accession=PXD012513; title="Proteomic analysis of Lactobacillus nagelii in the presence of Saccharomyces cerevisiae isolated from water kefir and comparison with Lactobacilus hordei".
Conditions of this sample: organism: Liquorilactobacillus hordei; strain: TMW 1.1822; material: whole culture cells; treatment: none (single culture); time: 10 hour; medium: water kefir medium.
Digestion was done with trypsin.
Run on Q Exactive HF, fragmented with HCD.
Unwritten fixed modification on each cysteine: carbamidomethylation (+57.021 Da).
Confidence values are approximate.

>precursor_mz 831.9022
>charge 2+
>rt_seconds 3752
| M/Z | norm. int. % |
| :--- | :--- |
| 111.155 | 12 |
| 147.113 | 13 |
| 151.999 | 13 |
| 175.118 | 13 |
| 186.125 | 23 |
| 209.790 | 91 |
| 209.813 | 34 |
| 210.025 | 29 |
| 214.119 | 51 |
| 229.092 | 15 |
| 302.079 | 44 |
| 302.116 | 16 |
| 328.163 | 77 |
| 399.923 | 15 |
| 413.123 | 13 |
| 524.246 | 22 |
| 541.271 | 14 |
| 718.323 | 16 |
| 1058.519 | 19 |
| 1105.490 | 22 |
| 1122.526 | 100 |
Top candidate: VNNVNPGPTM[+15.9949]TPMFK (tentative) / VNNVNPGPTMTPM[+15.9949]FK (doubtful)
Too few site-determining ions to place the modification firmly.
Precursor neutral mass: 1661.790 Da
What each peak is under the best match: 1122.526 -> y10, 328.163 -> b3, 214.119 -> b2, 186.125 -> a2, 524.246 -> b5-NH3, 229.092 -> int. NN, 541.271 -> b5, 147.113 -> y1